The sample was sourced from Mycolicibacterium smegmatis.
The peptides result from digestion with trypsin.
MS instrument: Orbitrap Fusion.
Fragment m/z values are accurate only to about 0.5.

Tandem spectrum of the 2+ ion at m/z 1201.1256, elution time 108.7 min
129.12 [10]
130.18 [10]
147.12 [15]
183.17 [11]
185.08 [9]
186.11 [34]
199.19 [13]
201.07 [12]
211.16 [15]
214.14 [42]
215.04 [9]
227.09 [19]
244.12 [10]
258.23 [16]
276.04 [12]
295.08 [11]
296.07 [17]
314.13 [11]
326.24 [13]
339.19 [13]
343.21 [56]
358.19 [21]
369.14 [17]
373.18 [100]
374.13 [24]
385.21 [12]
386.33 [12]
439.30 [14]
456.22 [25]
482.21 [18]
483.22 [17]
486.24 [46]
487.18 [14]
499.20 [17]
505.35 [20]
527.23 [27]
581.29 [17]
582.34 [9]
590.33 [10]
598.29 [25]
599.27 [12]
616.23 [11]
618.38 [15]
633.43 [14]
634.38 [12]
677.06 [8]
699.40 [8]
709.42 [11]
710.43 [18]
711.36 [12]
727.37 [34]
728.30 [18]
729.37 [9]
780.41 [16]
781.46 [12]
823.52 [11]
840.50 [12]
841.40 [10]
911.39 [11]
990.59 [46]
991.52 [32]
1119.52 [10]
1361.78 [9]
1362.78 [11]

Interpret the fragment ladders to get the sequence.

Converting the precursor at m/z 1201.1256 (2+) to neutral mass gives 2400.237 Da.

From a start of water plus a proton (19.018), the y ions read from the C-terminal end:
y1 147.12: +128.10 = K/Q
y2 276.04: +128.92 = E
y3 373.18: +97.14 = P
y4 486.24: +113.06 = L/I
y5 633.43: +147.19 = F
y6 780.41: +146.98 = F
y8 990.59: +210.18 = a gap (could be L/I + P, in either order)
y? 1361.78: +371.19 = residues not identified by this step
From the last y ion to the whole peptide (MH+): 1039.46 = residues not identified by this step

b ions read from the N-terminal end; the starting point is a proton (1.007):
b2 214.14: +213.13 = a gap (could be G + R, or N + V, in either order)
b3 343.21: +129.07 = E
b4 456.22: +113.01 = L/I
b5 527.23: +71.01 = A
b6 598.29: +71.06 = A
b7 727.37: +129.08 = E
b8 840.50: +113.13 = L/I
b9 911.39: +70.89 = A

Between the cleavages of b 911.39 and y 1361.78, by the precursor mass: 129.08 = E

Reading, N- to C-terminus: [213.13 Da]ELAAELAE[371.19 Da][210.18 Da]FFLPE(K/Q) (unresolved stretches are given as masses). L is written for L/I.

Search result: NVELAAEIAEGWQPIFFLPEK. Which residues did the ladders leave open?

Gap 213.13 -> NV (213.111)
Gap 371.19 -> GWQ (371.159)
Gap 210.18 -> PI (210.137)
Whole peptide: calculated 2400.237 Da, measured 2400.237.

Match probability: 99%
Annotation:
m/z 129.12: y1-H2O
m/z 147.12: y1
m/z 186.11: a2
m/z 214.14: b2
m/z 276.04: y2
m/z 343.21: b3
m/z 373.18: y3
m/z 374.13: y3 isotope
m/z 456.22: b4
m/z 486.24: y4
m/z 487.18: y4 isotope
m/z 499.20: a5
m/z 527.23: b5
m/z 581.29: b6-NH3
m/z 598.29: b6
m/z 599.27: b6 isotope
m/z 633.43: y5
m/z 699.40: a7
m/z 709.42: b7-H2O
m/z 727.37: b7
m/z 728.30: b7 isotope
m/z 780.41: y6
m/z 840.50: b8
m/z 911.39: b9
m/z 990.59: y8
m/z 991.52: y8 isotope
m/z 1361.78: y11